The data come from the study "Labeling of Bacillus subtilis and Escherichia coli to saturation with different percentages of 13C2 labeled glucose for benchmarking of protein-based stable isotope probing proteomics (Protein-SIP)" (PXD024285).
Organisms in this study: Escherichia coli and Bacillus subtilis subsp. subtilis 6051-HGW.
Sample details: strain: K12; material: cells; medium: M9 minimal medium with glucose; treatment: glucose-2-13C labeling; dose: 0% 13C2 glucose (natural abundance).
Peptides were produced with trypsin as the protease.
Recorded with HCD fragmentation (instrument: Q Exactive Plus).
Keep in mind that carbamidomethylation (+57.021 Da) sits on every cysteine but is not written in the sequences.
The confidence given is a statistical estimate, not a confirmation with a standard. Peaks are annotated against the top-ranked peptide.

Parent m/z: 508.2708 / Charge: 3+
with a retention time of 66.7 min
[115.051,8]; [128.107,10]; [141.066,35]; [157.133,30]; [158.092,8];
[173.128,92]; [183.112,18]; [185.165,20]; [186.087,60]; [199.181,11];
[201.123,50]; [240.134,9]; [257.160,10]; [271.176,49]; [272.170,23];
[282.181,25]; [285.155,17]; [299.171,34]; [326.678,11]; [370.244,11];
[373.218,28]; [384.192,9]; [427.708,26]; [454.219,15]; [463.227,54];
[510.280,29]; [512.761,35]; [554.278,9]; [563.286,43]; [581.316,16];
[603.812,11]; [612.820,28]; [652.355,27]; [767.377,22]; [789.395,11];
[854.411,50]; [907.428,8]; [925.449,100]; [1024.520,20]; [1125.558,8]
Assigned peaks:
b2: 115.051
a3: 158.092
int. VT-28: 173.128
int. VT-18: 183.112
b3: 186.087
int. VT: 201.123
a4: 271.176
y2: 272.170
b4: 299.171
y6(2+): 326.678
y3: 373.218
y7(2+): 384.192
y8(2+): 427.708
y9-18(2+): 454.219
y9(2+): 463.227
y4: 510.280
y10(2+): 512.761
y11-18(2+): 554.278
y11(2+): 563.286
y5: 581.316
y12-18(2+): 603.812
y12(2+): 612.820
y6: 652.355
y7: 767.377
y8: 854.411
y9-18: 907.428
y9: 925.449
y10: 1024.520
y11: 1125.558
Best match: GGAIVTVASDAAHTPR
Reliability: secure
Other contenders: none
Modified residues: none; Explained intensity: 83%; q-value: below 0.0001; Source protein: 2,3-dihydro-2,3-dihydroxybenzoate dehydrogenase (entA, P15047); Species: Escherichia coli; Neutral mass: 1521.791 Da